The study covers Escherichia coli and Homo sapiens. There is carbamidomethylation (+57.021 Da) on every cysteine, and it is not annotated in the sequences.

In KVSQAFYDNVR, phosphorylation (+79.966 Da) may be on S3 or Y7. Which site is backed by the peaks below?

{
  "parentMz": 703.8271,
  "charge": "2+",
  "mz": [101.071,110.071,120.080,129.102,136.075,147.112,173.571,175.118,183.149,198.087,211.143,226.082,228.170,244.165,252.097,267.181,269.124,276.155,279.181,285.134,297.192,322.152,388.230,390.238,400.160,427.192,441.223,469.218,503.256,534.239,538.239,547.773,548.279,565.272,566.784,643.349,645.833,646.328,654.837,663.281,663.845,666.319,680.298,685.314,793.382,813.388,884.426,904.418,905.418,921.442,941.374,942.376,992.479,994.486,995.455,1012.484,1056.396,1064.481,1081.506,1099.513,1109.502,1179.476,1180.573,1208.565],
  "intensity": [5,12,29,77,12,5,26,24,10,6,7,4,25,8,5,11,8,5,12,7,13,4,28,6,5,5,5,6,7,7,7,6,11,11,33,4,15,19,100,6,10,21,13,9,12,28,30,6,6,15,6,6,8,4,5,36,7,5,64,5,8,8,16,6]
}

Take y6 at 813.388, y7 at 884.426 and y8 at 1012.484: this evidence fits S3 and not Y7. The position is S3, as in KVS(ph)QAFYDNVR.

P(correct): 99%
Fragment matches: 101.07 (immonium Q), 120.08 (immonium F), 136.08 (immonium Y), 175.12 (y1), 211.14 (b2-NH3), 228.17 (b2), 297.19 (b3-H3PO4), 388.23 (y3), 503.26 (y4), 643.35 (b6-H3PO4), 654.84 (parent-H3PO4++), 666.32 (y5), 813.39 (y6), 884.43 (y7), 921.44 (b8-H3PO4), 995.46 (y8-NH3), 1012.48 (y8), 1081.51 (y9-H3PO4), 1179.48 (y9), 1180.57 (y10-H3PO4)